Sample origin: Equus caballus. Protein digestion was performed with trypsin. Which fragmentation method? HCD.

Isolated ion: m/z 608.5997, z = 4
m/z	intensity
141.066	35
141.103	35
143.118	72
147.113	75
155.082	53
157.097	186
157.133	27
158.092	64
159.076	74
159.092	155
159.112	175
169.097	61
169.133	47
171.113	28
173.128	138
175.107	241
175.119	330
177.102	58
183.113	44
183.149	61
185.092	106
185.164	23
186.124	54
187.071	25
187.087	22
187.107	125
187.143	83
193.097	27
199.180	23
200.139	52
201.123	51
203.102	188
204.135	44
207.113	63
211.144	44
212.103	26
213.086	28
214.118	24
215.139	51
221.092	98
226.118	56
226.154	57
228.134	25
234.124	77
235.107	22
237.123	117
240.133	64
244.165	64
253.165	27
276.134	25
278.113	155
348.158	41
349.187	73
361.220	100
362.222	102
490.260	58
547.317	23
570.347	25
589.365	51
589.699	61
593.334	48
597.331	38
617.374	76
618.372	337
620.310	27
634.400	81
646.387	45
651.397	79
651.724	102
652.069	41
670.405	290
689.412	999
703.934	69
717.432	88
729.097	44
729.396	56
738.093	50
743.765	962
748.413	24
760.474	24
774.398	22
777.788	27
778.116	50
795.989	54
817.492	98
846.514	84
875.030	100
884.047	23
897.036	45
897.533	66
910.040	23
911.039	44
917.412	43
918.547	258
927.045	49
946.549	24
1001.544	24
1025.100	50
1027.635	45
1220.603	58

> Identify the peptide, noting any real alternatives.
1. TTYGGVSGTAIRPIALRAVTSIAR (confidence 0.99)

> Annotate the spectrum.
{"int(GT-H2O)": 141.066, "int(AV-CO)": 143.118, "int(GV)": 157.097, "y1-NH3": 158.092, "int(GT)": 159.076, "int(VS-CO)": 159.112, "int(VS-H2O)": 169.097, "int(AV)": 171.113, "int(VT-CO)": 173.128, "a2": 175.107, "y1": 175.119, "int(VT-H2O)": 183.113, "int(PI-CO)": 183.149, "b2-H2O": 185.092, "int(VS)": 187.107, "int(YG-CO)": 193.097, "int(VT)": 201.123, "b2": 203.102, "int(PI)": 211.144, "int(GGV)": 214.118, "int(YG)": 221.092, "int(YGG)": 278.113, "b3-H2O": 348.158, "y5": 547.317, "y16+++": 570.347, "y17+++": 589.365, "y17+++ 13C": 589.699, "y18+++": 618.372, "y12++": 634.400, "y6": 646.387, "y19+++": 651.397, "y20+++": 670.405, "y21+++": 689.412, "y13-NH3++": 703.934, "y7": 717.432, "y22+++": 743.765, "y14-NH3++": 760.474, "y15-NH3++": 795.989, "y16-NH3++": 846.514, "y17-NH3++": 875.030, "y18-NH3++": 918.547, "y18++": 927.045, "y21-NH3++": 1025.100}